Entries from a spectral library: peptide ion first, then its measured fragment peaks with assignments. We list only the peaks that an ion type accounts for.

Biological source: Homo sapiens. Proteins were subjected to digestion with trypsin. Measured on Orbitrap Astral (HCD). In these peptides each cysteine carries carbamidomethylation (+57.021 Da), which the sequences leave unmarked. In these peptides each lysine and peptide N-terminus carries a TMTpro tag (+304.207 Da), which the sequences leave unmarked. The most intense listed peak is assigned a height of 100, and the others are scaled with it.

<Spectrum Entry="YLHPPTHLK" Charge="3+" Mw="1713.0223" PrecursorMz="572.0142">
<mz_values>110.071 136.076 305.215 351.233 359.712 450.287 451.318 468.277 498.288 498.813 499.312 546.299 553.368 564.404 581.361 690.422 701.457 718.417 784.508 802.517 996.610</mz_values>
<intensity_values>100.00 9.83 12.24 26.89 61.31 43.38 68.00 91.50 11.86 37.54 43.23 13.02 14.08 17.71 85.88 18.17 16.26 33.05 10.29 20.48 31.29</intensity_values>
<ion>"imm(H)" "imm(Y)" "tag ion" "y3++" "b3++" "y5++" "y1" "b1" "b6-H2O++" "y6++" "y6++ iso1" "int(PPTHL)" "a2" "y2" "b2" "a3" "y3" "b3" "y4-H2O" "y4" "y6"</ion>
</Spectrum>
Probability: 99%

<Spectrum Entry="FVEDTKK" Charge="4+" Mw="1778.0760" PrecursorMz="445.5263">
<mz_values>120.081 189.086 199.071 217.081 227.066 245.077 305.214 344.145 424.288 441.024 442.314 451.320 452.282 492.837 523.357 541.346 550.350 551.351 605.865 614.872 652.399 664.887 680.393 795.420</mz_values>
<intensity_values>6.45 2.46 9.78 1.63 7.50 1.98 51.27 1.89 22.88 6.86 15.53 77.83 100.00 11.29 7.53 15.37 18.82 39.84 7.26 2.57 1.78 2.22 16.14 8.71</intensity_values>
<ion>"imm(F)" "int(DT-CO)" "int(DT-H2O)" "int(DT)" "int(ED-H2O)" "int(ED)" "tag ion" "int(VED)" "a1" "p-H2O++++" "y2++" "y1" "b1" "y3++" "a2" "y4-H2O++" "y4++" "b2" "y5-H2O++" "y5++" "a3" "b6++" "b3" "b4"</ion>
</Spectrum>
Probability: 99%

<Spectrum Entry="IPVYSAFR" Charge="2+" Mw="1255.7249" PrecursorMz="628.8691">
<mz_values>112.086 120.080 136.075 157.109 158.091 175.118 305.160 305.213 322.138 322.187 360.193 390.303 393.224 418.297 447.226 480.255 518.261 614.419 626.292 643.322 665.329 742.391 821.430 822.412 839.440 864.516</mz_values>
<intensity_values>14.79 22.36 32.71 4.81 9.23 42.54 13.61 42.67 5.01 5.31 20.33 55.41 8.36 88.84 13.66 11.60 9.83 34.29 8.67 14.62 7.15 9.42 7.13 17.39 100.00 7.22</intensity_values>
<ion>"imm(R-NH3)" "imm(F)" "imm(Y)" "y1-H2O" "y1-NH3" "y1" "y2-NH3" "tag ion" "int(YSA)" "y2" "int(PVY)" "a1" "y3" "b1" "int(PVYS)" "y4" "int(PVYSA)" "b3" "y5-NH3" "y5" "int(PVYSAF)" "y6" "y7-H2O" "y7-NH3" "y7" "b5"</ion>
</Spectrum>
Probability: 99%

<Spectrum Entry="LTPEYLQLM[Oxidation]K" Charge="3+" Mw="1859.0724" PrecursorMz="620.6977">
<mz_values>136.075 199.108 214.154 227.102 242.149 249.159 267.681 277.153 299.681 305.215 324.222 356.222 390.166 405.211 418.298 451.319 491.351 501.337 519.346 534.356 598.355 647.440 711.438 717.444 727.429 745.441 775.498 821.481 822.471 839.503 880.509 890.496 908.502 993.590 1021.587 1149.638</mz_values>
<intensity_values>100.00 3.08 3.26 8.54 11.06 4.55 16.64 2.64 19.24 13.56 2.50 5.47 4.80 3.37 24.52 49.17 5.30 10.68 63.67 43.14 32.32 25.32 19.34 7.58 3.69 97.61 5.50 2.01 7.36 4.36 13.13 2.84 73.19 2.39 18.99 7.64</intensity_values>
<ion>"imm(Y)" "int(TP)" "int(LQ-CO)" "int(PE)" "int(LQ)" "int(YL-CO)" "y2-CH4SO++" "int(YL)" "y2++" "tag ion" "y3-CH4SO++" "y3++" "int(PEY)" "int(YLQ)" "b1" "y1" "a2" "b2-H2O" "b2" "y2-CH4SO" "y2" "y3-CH4SO" "y3" "a4" "b4-H2O" "b4" "y4-CH4SO" "y4-H2O" "y4-NH3" "y4" "a5" "b5-H2O" "b5" "a6" "b6" "b7"</ion>
</Spectrum>
Probability: 99%